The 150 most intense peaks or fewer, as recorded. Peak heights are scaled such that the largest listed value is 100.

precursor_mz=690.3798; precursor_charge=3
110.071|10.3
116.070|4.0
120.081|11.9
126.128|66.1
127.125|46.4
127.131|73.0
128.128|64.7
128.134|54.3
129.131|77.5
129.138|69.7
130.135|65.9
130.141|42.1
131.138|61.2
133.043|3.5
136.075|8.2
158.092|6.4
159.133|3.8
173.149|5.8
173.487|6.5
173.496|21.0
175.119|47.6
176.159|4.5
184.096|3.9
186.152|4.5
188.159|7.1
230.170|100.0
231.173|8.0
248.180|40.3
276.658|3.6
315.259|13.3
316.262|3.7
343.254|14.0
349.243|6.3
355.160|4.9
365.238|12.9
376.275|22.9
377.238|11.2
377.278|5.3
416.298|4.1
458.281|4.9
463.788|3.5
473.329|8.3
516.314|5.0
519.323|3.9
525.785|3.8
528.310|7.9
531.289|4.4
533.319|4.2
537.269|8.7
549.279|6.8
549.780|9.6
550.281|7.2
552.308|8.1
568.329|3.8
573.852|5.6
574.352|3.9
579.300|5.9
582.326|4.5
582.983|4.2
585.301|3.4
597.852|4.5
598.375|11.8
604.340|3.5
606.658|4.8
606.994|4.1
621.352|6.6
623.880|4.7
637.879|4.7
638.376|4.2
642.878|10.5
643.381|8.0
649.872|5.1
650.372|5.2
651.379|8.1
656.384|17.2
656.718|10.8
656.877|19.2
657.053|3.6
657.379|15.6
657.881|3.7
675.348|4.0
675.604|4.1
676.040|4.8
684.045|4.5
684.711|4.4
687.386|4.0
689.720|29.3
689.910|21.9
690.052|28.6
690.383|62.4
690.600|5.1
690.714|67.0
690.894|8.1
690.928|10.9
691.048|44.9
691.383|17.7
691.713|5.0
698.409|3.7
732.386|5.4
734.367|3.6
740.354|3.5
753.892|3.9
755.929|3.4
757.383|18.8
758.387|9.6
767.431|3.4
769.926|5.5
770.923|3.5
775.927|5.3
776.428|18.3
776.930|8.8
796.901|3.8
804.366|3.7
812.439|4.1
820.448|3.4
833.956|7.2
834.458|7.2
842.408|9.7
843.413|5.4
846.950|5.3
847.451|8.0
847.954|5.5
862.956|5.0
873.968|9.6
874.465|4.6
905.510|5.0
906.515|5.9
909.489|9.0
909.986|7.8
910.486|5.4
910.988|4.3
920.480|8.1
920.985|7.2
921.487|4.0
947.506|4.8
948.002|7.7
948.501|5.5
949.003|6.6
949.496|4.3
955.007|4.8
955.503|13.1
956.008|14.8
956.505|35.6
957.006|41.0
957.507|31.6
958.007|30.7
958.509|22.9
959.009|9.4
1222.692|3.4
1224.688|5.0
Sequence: [+229.1629]-FC[+57.0215]FTGIK[+229.1629]PEQVER
Reliability: confident
PTMs: a TMT 6/10/11-plex tag on the N-terminus, carbamidomethylation on C2 and a TMT 6/10/11-plex tag on K7
Calculated mass: 2068.1181 Da
Matched intensity: 57%
Bond coverage: 8 of 12
Observed mass: 2068.118 Da
Residues the ladder does not order: F3-T4, I6-K7, P8-E9, V11-E12
Peaks accounted for: 175.119: y1, 531.289: y4, 757.383: y6, 642.878: y9++, 846.950: y12++, 377.238: b1, 537.269: b2, 842.408: b5, 656.877: b7++, 769.926: b9++, 833.956: b10++, 948.002: b12++, 158.092: y1-NH3, 740.354: y6-NH3, 349.243: a1, 684.711: parent-NH3+++, 690.383: parent+++, 355.160: internal PEQ, 120.081: immonium F, 133.043: immonium C(cam), 230.170: tag ion, 126.128: reporter ion, 127.125: reporter ion, 127.131: reporter ion, 128.128: reporter ion, 128.134: reporter ion, 129.131: reporter ion, 129.138: reporter ion, 130.135: reporter ion, 130.141: reporter ion, 131.138: reporter ion, 231.173: tag ion iso1, 643.381: y9++ iso1, 657.379: b7++ iso1, 657.881: b7++ iso2, 690.714: parent+++ iso1, 691.048: parent+++ iso2, 691.383: parent+++ iso3, 758.387: y6 iso1, 834.458: b10++ iso1, 843.413: b5 iso1, 847.451: y12++ iso1, 847.954: y12++ iso2, 948.501: b12++ iso1, 949.003: b12++ iso2

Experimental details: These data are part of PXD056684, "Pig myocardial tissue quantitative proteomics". Biological source: Sus scrofa domesticus. Recorded for this sample: strain: Large White; material: myocardial tissue. Digest: trypsin. The spectra come from Orbitrap Fusion, and fragmentation was by HCD.